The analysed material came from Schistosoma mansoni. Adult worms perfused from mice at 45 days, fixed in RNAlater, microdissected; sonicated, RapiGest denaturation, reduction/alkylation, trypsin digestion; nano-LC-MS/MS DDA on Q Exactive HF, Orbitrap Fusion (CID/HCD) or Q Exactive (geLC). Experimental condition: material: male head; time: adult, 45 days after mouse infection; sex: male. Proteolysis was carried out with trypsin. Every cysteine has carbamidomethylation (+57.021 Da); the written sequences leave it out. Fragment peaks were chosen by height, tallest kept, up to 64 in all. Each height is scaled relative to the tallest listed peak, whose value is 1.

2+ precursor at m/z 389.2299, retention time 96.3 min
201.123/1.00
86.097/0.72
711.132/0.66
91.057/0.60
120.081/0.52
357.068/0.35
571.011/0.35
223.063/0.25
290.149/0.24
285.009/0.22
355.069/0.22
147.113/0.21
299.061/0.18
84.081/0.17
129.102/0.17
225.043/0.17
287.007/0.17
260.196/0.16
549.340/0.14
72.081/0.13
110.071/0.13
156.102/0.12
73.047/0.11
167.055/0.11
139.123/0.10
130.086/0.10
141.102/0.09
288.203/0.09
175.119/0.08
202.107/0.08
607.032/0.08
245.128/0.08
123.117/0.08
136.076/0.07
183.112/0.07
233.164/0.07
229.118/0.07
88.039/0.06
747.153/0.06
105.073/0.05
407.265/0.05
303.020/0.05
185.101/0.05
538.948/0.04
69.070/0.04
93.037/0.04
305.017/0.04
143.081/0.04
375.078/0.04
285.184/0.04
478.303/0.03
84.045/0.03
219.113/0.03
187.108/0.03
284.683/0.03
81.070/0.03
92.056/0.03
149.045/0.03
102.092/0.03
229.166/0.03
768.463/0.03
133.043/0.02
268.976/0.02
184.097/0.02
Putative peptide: DIAAFIK
Confidence in the match: secure
Modifications: none | Calculated monoisotopic mass: 776.4432 Da | Error: +2.6 ppm | Residues whose order the peaks leave open: D1-I2
Annotated peaks:
mz,ion
147.113,y1 +K
260.196,y2 +I
407.265,y3 +F
478.303,y4 +A
549.340,y5 +A
229.118,b2 +DI
129.102,y1-H2O
130.086,y1-NH3
88.039,a1
201.123,a2
290.149,int. AAF
84.081,immonium K-NH3
86.097,immonium L/I
120.081,immonium F